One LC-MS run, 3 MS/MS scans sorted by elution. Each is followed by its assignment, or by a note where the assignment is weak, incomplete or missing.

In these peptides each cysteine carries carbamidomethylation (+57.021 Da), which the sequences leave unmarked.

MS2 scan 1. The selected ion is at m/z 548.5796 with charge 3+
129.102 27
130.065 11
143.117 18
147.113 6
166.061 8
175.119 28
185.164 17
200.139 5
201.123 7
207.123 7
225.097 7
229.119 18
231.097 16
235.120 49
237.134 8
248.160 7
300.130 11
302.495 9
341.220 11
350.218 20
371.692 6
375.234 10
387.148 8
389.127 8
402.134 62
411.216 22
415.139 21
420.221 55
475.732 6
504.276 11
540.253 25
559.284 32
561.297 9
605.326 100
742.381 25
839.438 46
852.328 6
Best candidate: no peptide assigned

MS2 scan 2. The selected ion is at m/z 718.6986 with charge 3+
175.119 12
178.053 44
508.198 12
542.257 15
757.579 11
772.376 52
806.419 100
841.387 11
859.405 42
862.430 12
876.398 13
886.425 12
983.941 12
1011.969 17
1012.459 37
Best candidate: no confident match

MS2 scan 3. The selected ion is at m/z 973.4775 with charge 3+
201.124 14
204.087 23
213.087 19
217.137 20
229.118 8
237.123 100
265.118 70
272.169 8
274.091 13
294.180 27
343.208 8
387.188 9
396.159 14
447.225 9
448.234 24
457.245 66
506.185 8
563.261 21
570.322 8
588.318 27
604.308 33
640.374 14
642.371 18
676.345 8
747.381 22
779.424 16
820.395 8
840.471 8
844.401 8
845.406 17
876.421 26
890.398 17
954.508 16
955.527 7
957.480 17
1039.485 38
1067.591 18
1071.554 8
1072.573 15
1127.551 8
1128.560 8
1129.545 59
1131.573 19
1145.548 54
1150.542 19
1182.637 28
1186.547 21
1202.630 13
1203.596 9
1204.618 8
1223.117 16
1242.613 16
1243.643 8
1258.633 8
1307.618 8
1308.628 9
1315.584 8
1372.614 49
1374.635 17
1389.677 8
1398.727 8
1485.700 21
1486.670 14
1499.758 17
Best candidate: none found

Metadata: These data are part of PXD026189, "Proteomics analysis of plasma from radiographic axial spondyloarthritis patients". Sampled organism(s): Homo sapiens. Plasma depleted of six abundant proteins (Hu6 affinity cartridge), short SDS-PAGE migration, single band excised, trypsin digestion, label-free LC-MS/MS on Q Exactive HF. Conditions of this sample: material: depleted plasma; treatment: adalimumab; clinical group: axial spondyloarthritis, responder. The protein sample was treated with trypsin for digestion. What were the spectra measured on? Q Exactive HF.